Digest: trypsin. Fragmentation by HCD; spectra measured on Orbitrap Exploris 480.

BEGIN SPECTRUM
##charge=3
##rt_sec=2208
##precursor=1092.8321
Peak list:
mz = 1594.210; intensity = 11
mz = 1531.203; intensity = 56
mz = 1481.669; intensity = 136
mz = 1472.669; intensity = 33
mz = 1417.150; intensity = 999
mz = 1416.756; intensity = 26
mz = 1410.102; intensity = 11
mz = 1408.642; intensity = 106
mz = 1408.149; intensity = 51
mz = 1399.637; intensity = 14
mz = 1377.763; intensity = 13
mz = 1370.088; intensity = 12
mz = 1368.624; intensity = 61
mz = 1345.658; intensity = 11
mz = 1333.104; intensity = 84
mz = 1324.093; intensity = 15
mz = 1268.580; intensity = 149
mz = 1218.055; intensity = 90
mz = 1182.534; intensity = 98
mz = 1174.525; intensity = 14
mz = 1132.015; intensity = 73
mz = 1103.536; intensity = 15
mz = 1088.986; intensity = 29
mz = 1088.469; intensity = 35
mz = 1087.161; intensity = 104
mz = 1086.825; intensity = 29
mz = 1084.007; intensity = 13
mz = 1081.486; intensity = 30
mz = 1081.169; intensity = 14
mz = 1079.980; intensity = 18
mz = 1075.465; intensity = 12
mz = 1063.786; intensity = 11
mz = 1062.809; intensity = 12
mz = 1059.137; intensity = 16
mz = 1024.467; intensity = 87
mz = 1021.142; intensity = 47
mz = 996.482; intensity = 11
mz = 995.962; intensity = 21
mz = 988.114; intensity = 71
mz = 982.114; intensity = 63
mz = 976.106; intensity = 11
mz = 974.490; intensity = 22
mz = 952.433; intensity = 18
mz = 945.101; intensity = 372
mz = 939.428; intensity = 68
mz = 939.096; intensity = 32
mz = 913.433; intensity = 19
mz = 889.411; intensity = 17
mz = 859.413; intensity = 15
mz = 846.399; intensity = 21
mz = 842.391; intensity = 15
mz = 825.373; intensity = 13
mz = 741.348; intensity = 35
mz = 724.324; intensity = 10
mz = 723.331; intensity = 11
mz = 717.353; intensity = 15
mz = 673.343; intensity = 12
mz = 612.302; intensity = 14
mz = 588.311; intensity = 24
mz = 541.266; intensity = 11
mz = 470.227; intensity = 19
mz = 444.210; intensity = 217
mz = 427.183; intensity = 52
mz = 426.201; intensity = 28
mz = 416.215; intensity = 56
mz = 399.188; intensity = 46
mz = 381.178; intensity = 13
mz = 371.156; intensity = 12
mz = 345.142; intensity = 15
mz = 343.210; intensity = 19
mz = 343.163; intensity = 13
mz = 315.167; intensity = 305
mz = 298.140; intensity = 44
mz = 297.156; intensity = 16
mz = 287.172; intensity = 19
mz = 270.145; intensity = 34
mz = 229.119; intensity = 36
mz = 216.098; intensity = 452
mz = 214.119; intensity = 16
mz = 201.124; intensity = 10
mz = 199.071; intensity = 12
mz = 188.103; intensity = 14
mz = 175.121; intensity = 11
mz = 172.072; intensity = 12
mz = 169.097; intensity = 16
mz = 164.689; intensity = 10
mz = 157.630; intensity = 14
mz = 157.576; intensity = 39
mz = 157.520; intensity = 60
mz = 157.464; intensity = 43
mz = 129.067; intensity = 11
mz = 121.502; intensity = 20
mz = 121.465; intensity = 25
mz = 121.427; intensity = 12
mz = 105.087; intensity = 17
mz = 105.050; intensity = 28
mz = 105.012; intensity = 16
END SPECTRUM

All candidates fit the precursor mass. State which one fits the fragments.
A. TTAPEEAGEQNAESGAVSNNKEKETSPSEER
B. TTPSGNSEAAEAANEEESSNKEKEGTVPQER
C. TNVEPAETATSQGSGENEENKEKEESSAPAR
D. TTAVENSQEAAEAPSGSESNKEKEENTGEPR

C: TNVEPAETATSQGSGENEENKEKEESSAPAR. b and y ions that find a matching peak: 3 for A, 4 for B, 30 for C and 4 for D.

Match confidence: 99%
Explained peaks: y1 175.12; y3 343.21; y6 588.31; y7 717.35; y8 846.40; y9 974.49; y10 1103.54; y12 1345.66; y12^2 673.34; y15^2 859.41; y17^2 952.43; y18^2 995.96; y19^2 1024.47; y21^2 1132.02; y22^2 1182.53; y23^2 1218.06; y24^2 1268.58; y25^2 1333.10; y26^2 1368.62; y27^2 1417.15; y28^2 1481.67; y28^3 988.11; y29^2 1531.20; y29^3 1021.14; b2 216.10; b3 315.17; b4 444.21; b5 541.27; b6 612.30; b7 741.35; b8 842.39; b9 913.43; y20-17^2 1079.98; y25-18^2 1324.09; y27-18^2 1408.15; y27-17^2 1408.64; y28-18^2 1472.67; b2-17 199.07; b3-18 297.16; b3-17 298.14; b4-18 426.20; b4-17 427.18; b7-18 723.33; b7-17 724.32; b8-17 825.37; b10-18 996.48; a2 188.10; a3 287.17; a4 416.22; prec-18^3 1086.83; prec-17^3 1087.16; PA internal 169.10; VE-28 internal 201.12; NV internal 214.12; VE internal 229.12; NVE internal 343.16; PAET internal 399.19; PAETA internal 470.23